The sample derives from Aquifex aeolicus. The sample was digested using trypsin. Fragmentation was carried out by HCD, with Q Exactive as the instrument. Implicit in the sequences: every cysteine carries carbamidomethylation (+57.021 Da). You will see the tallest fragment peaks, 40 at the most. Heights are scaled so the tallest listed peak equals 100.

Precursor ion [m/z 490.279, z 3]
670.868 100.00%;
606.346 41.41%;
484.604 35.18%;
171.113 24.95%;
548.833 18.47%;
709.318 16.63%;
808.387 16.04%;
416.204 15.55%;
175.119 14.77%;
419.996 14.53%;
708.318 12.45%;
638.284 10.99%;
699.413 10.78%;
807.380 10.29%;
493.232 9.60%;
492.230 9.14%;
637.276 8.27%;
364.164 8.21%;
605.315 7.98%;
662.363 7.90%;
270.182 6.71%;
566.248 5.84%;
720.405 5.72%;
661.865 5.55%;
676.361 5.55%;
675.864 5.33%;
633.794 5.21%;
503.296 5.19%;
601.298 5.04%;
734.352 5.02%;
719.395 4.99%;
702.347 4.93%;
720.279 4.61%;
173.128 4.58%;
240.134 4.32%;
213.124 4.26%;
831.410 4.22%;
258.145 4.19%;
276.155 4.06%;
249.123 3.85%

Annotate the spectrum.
[(670.87, "y11++"), (606.35, "y10++"), (484.60, "parent-NH3+++"), (548.83, "y9++"), (175.12, "y1"), (699.41, "y6"), (662.36, "y11-H2O++ M+1"), (661.87, "y11-H2O++"), (503.30, "y4"), (240.13, "b2-H2O"), (258.15, "b2")]

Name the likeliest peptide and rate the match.
KEDQLRPVSIQR
ID confidence: almost certain, 99%
Alternatives: none close

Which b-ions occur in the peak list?
b2.

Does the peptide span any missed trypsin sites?
Cleavage was missed after K1, for a total of 1.